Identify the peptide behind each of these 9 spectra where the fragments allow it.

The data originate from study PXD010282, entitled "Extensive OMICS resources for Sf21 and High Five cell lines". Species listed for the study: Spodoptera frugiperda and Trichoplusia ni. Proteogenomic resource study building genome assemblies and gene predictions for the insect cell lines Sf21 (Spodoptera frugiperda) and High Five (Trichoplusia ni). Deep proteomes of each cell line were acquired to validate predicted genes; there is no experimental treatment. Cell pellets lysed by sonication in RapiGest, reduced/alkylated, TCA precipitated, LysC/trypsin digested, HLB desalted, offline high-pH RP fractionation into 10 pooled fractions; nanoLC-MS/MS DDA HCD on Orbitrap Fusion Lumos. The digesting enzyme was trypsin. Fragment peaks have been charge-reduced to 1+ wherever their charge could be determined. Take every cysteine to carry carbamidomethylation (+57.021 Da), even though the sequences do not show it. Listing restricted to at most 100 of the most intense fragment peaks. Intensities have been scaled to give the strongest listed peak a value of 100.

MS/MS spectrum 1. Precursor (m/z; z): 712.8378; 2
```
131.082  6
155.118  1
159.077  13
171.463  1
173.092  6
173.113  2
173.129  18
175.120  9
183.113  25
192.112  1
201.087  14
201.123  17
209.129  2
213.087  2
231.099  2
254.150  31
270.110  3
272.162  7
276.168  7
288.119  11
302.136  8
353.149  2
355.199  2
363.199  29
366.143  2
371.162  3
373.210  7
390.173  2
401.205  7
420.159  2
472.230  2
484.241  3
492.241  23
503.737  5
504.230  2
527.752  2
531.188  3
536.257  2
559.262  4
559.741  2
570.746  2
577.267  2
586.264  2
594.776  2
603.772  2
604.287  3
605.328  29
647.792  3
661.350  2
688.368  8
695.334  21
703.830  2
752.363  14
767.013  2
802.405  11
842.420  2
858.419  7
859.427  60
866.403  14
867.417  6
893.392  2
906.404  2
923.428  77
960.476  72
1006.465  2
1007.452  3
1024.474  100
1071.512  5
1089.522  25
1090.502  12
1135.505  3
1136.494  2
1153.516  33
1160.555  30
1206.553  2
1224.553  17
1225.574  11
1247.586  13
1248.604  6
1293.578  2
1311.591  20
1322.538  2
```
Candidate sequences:
* LSAETGNM[Oxidation]LESTR: very high
Chemical formula: C56H97N17O24S
Order not shown by the fragments: none
Interpreted peaks:
175.120 y1
276.168 y2
363.199 y3
492.241 y4
605.328 y5
752.363 y6
866.403 y7
923.428 y8
1024.474 y9
1153.516 y10
577.267 y10++
1224.553 y11
1311.591 y12
201.123 b2
272.162 b3
401.205 b4
688.368 y6-CH4SO
802.405 y7-CH4SO
859.427 y8-CH4SO
906.404 y8-NH3
960.476 y9-CH4SO
1006.465 y9-H2O
1007.452 y9-NH3
503.737 y9-H2O++
504.230 y9-NH3++
1089.522 y10-CH4SO
1135.505 y10-H2O
1136.494 y10-NH3
1160.555 y11-CH4SO
1206.553 y11-H2O
603.772 y11-H2O++
1247.586 y12-CH4SO
1293.578 y12-H2O
647.792 y12-NH3++
183.113 b2-H2O
254.150 b3-H2O
484.241 b5-H2O
173.129 a2
373.210 a4
703.830 p-H2O++
131.082 int SA-CO
159.077 int SA
173.092 int AE-CO
201.087 int AE
213.087 int ET-H2O
231.099 int ET
270.110 int SAE-H2O
288.119 int SAE
302.136 int AET
390.173 int M[Oxidation]LE

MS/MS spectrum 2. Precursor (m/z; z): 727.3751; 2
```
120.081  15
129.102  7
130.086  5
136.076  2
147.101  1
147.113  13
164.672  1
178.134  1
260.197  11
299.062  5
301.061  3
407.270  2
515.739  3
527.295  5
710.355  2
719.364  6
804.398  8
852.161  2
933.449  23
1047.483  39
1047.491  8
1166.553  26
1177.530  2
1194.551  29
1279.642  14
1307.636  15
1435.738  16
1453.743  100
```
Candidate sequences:
* QRIENYENFLK: very high
Chemical formula: C65H100N18O20
Order not shown by the fragments: Q1-E4, N5-Y6
Interpreted peaks:
147.113 y1
260.197 y2
407.270 y3
527.295 b4
804.398 b6
933.449 b7
1047.483 b8
1194.551 b9
1307.636 b10
129.102 y1-H2O
130.086 y1-NH3
515.739 b8-NH3++
1177.530 b9-NH3
1166.553 a9
1279.642 a10
1453.743 p
120.081 F immonium
136.076 Y immonium

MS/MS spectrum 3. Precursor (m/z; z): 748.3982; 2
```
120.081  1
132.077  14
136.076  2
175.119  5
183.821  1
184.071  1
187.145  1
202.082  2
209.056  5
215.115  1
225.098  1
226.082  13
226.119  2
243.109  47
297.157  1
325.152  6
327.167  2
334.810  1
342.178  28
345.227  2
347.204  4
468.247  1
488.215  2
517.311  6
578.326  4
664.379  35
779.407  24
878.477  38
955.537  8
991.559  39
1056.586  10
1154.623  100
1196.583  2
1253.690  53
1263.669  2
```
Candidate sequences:
* NQVYLVDFGLATR: very high
Chemical formula: C68H106N18O20
Order not shown by the fragments: N1-Q2, G9-L10, A11-T12
Interpreted peaks:
175.119 y1
347.204 y3
517.311 y5
664.379 y6
779.407 y7
878.477 y8
991.559 y9
1154.623 y10
1253.690 y11
243.109 b2
342.178 b3
225.098 b2-H2O
226.082 b2-NH3
325.152 b3-NH3
488.215 b4-NH3
215.115 a2
120.081 F immonium
136.076 Y immonium

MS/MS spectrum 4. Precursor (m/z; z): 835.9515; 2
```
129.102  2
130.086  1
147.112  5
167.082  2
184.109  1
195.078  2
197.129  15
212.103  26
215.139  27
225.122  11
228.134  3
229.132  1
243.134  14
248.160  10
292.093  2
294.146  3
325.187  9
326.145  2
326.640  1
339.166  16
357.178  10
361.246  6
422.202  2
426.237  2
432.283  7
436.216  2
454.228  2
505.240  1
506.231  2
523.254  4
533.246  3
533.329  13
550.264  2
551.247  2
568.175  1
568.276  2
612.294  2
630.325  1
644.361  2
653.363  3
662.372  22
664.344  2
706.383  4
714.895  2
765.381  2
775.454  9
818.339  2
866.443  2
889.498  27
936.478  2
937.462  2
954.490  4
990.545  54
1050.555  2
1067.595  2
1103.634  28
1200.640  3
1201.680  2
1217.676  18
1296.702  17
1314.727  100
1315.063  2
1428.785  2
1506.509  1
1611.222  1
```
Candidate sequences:
* ELNPNLTNLETALTK: very high
Chemical formula: C72H123N19O26
Order not shown by the fragments: E1-L2
Interpreted peaks:
147.112 y1
248.160 y2
361.246 y3
432.283 y4
533.329 y5
662.372 y6
775.454 y7
889.498 y8
990.545 y9
1103.634 y10
1217.676 y11
1314.727 y12
1428.785 y13
714.895 y13++
243.134 b2
357.178 b3
454.228 b4
568.276 b5
129.102 y1-H2O
130.086 y1-NH3
644.361 y6-H2O
1200.640 y11-NH3
1296.702 y12-H2O
706.383 y13-NH3++
225.122 b2-H2O
339.166 b3-H2O
436.216 b4-H2O
550.264 b5-H2O
551.247 b5-NH3
765.381 b7-NH3
215.139 a2
426.237 a4
184.109 int NP-CO
212.103 int NP
228.134 int LN
325.187 int LNP
326.145 int NPN
653.363 int PNLTNL

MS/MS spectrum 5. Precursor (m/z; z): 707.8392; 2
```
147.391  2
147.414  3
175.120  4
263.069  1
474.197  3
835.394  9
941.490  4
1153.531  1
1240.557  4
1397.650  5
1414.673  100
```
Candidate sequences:
* SRDDAEFYAGKR: low
Interpreted peaks:
175.120 y1
941.490 y8
474.197 b4
1240.557 b11
1153.531 y10-H2O
1414.673 p

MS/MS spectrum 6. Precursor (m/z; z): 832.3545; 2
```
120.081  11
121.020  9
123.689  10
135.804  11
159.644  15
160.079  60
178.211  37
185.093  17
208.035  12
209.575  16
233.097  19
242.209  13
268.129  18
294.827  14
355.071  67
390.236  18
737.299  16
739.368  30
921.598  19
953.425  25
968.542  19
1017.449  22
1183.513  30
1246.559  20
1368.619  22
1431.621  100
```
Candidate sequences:
* MTPSTEMM[Oxidation]FSDGSVK: low
* MTPSTEM[Oxidation]MFSDGSVK: low
The doubt is over which residue is modified.
Interpreted peaks for the leading candidate:
390.236 y4
739.368 y7
1017.449 y9
1431.621 y13
233.097 b2
120.081 F immonium

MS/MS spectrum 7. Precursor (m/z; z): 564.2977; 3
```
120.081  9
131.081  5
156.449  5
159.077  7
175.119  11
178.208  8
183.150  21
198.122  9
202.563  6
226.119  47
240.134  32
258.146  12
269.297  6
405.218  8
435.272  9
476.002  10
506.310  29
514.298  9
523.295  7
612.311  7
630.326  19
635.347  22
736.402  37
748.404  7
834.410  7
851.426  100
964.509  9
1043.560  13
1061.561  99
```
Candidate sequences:
* ASVFPQPLDTEAFIR: very high
Chemical formula: C78H119N19O23
Order not shown by the fragments: A1-S2, P5-Q6, F13-I14
Interpreted peaks:
175.119 y1
435.272 y3
506.310 y4
635.347 y5
736.402 y6
851.426 y7
964.509 y8
1061.561 y9
159.077 b2
258.146 b3
405.218 b4
630.326 b6
834.410 y7-NH3
1043.560 y9-H2O
240.134 b3-H2O
612.311 b6-H2O
131.081 a2
198.122 int PQ-CO
226.119 int PQ
120.081 F immonium

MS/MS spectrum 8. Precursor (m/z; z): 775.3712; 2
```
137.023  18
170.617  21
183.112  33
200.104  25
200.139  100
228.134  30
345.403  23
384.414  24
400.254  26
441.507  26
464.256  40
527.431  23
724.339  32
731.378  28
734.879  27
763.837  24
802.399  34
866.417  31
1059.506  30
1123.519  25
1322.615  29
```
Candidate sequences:
* QVAQEQAAMEGLM[Oxidation]K: high
Chemical formula: C63H108N18O23S2
Order not shown by the fragments: Q1-V2, A3-Q4, E5-Q6, M9-E10, G11-K14
Interpreted peaks:
464.256 y4
724.339 y6
866.417 y8
1123.519 y10
1322.615 y12
228.134 b2
731.378 y7-CH4SO
200.139 a2
200.104 int AQ

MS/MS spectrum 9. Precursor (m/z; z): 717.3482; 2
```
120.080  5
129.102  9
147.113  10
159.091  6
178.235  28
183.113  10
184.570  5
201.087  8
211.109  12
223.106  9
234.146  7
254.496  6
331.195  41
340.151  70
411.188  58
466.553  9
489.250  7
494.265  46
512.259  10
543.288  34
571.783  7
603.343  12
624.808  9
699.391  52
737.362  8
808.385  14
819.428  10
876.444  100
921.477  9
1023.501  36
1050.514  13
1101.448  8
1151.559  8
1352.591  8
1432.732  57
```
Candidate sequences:
* ANPTELAQDPSYK: high
Chemical formula: C62H96N16O23
Order not shown by the fragments: A1-N2, A7-D9, P10-Y12
Interpreted peaks:
147.113 y1
494.265 y4
808.385 y7
921.477 y8
1050.514 y9
1151.559 y10
624.808 y11++
129.102 y1-H2O